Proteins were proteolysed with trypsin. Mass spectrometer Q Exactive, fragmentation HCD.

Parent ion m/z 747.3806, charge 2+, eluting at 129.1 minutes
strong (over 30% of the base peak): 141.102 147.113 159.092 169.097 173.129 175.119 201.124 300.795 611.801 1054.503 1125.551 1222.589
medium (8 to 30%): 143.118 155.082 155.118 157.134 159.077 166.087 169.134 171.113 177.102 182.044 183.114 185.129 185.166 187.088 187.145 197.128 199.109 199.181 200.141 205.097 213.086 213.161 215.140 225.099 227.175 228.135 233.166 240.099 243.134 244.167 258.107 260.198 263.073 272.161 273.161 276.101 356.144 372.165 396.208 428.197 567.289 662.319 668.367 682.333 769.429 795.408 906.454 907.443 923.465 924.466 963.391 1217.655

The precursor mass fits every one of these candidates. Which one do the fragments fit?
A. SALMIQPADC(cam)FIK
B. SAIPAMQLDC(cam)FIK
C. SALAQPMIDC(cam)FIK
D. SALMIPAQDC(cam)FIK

B, which is SAIPAMQLDC(cam)FIK. b and y ions with a match: 8 for A, 12 for B, 9 for C and 8 for D.

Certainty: 99%
Peak identities: y1 147.11, b2 159.08, a3 244.17, y2 260.20, b3 272.16, int. PAMQ 428.20, y4 567.29, y10^2+ 611.80, y5 682.33, y6 795.41, y7-17 906.45, y7 923.47, y7 isotope 924.47, y8 1054.50, y9 1125.55, y10 1222.59